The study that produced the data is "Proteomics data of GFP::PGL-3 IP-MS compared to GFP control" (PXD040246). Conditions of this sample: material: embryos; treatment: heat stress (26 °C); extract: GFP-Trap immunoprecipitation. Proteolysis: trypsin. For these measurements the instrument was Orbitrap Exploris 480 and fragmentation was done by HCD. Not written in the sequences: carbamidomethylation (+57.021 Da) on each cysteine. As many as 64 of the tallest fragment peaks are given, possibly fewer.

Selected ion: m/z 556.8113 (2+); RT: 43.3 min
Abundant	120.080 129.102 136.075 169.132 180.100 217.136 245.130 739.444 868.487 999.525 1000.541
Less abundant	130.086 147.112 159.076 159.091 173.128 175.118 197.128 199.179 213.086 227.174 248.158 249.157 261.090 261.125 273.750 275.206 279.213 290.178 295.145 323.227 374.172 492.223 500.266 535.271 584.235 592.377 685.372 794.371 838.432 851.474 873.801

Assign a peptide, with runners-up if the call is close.
IMEFFGLKK [0.99]

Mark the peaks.
147.11 (y1+), 275.21 (y2+), 592.38 (y5+), 739.44 (y6+), 868.49 (y7+), 999.53 (y8+), 500.27 (y8++), 245.13 (b2+), 374.17 (b3+), 129.10 (y1-H2O+), 130.09 (y1-NH3+), 217.14 (a2+), 261.09 (internal ME), 295.15 (internal FF), 120.08 (immonium F)

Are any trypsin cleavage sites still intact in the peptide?
Missed sites: 1, after K8.

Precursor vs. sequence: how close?
The deviation from the calculated m/z of 556.8123 is -1.7 ppm.

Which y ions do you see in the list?
y1, y2, y5, y6, y7 and y8.

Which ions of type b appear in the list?
b2 and b3.